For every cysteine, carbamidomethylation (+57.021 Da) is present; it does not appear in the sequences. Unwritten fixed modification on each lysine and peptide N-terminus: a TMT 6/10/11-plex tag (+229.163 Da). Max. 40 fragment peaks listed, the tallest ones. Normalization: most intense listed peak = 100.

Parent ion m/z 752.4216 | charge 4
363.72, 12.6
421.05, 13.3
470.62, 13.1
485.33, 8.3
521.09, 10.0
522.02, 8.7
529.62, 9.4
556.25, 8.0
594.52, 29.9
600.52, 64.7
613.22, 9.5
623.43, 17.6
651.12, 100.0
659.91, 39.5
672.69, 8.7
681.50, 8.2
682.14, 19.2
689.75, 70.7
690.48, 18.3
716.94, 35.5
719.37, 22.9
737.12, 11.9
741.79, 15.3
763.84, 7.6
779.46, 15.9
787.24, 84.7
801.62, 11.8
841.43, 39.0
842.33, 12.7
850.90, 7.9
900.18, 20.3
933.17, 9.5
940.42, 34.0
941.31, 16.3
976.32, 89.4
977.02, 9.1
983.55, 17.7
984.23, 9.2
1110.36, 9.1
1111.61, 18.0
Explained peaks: -
Leading candidate: no confident match

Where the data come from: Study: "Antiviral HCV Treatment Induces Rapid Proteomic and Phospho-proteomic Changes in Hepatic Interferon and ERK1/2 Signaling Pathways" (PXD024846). Taxon: Homo sapiens. The study asks how the liver proteome and phosphoproteome change when chronic hepatitis C is treated with direct-acting antivirals. Paired liver biopsies from 8 patients, taken before and immediately after treatment, were TMT-labelled and analysed for global proteins and phosphopeptides. Experimental condition: material: liver biopsy; clinical group: chronic hepatitis C virus infection; treatment: before and after direct-acting antiviral therapy mixed in TMT plex. Recorded on Orbitrap Fusion. Expect fragment mass errors of up to 0.5 m/z.